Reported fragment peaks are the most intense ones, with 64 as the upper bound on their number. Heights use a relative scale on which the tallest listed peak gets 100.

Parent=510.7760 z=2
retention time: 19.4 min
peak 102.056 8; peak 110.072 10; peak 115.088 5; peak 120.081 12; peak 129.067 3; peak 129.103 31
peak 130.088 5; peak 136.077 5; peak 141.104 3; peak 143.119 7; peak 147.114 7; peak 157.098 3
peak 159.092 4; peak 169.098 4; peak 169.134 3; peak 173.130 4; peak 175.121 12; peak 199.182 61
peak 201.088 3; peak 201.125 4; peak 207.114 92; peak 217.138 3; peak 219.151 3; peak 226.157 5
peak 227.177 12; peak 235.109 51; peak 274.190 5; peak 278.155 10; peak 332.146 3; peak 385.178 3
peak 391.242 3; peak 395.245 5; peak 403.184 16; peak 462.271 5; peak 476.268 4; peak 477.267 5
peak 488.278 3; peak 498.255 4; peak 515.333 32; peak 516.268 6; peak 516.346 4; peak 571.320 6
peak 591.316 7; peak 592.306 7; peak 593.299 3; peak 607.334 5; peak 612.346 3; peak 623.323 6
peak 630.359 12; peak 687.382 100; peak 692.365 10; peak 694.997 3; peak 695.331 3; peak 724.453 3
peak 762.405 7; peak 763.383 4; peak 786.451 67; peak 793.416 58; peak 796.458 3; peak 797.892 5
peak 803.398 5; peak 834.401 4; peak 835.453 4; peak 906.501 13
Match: SFVGDGAIVR, probability 0.90
Elemental formula: C45H73N13O14 | Calculated mass: 1019.5400 Da | Matched intensity: 53% | Backbone bonds with an ion: 6 of 9 | Protein match: Bacterial transferase hexapeptide (Six repeats) (DEACI_0261, A0A8S0Y1M0) | Measured neutral mass: 1019.537 Da | Stretches of unproven order: S1-F2, G6-I8
Annotation:
immonium F 120.08
int. GA 129.07
int. VG-28 129.10
int. VG 157.10
y1 175.12
a2 207.11
b2 235.11
y2 274.19
y5 515.33
y6-18 612.35
y6 630.36
y7 687.38
y8 786.45
Another precursor seems to contribute: IITTEAIMK (2+, m/z 510.30): y1 147.11, b2 227.18, y2 278.16, y3 391.24, y6 692.37, y7 793.42, y8 906.50

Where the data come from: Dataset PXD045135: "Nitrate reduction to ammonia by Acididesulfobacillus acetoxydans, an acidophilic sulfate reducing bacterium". Origin (species): Acididesulfobacillus acetoxydans. Experimental condition: strain: DSM 29876; material: cells; medium: anoxic basal medium with glycerol and yeast extract; time: mid-exponential phase; treatment: nitrate as electron acceptor (20 mM nitrate). The proteins were cleaved with trypsin. MS/MS on Orbitrap Exploris 480, fragmentation by HCD.